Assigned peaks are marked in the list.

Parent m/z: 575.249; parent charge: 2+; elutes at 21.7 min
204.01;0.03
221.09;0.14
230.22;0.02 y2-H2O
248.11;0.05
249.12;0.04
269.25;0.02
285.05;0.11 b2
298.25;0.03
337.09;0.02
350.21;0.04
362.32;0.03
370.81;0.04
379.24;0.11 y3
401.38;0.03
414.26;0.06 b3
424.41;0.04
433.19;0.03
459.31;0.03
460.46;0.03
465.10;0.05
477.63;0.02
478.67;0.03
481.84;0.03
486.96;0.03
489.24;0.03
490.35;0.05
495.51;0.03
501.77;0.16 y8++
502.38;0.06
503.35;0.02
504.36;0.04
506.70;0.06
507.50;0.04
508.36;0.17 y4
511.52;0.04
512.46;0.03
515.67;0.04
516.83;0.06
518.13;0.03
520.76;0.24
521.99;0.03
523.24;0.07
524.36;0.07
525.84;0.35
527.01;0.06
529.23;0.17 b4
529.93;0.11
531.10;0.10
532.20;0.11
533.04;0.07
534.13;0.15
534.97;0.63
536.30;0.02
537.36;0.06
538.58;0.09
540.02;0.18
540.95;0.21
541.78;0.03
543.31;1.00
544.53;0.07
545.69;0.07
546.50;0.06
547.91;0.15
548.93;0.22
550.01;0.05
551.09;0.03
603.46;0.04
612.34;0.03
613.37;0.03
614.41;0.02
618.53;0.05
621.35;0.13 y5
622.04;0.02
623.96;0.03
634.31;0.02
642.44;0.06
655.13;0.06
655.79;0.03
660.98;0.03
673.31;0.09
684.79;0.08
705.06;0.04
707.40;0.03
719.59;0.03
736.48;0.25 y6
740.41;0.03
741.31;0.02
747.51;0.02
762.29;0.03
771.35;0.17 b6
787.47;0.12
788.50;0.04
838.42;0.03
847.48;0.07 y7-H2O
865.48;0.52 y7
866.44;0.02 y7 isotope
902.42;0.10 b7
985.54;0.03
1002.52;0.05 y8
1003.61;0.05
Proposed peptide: M(ox)HEDIEMTK, probability 99%
PTMs: oxidation on M1
Elemental formula: C46H76N12O18S2
Theoretical neutral mass: 1148.4842 Da
Neutral mass: 1148.483 Da
Stretches of unproven order: T8-K9

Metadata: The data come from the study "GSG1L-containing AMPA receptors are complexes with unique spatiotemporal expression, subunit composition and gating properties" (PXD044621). The sample was taken from Rattus norvegicus. The peptides result from digestion with trypsin. Which instrument? LTQ Orbitrap Elite. MS2 resolution: low (0.5 m/z tolerance).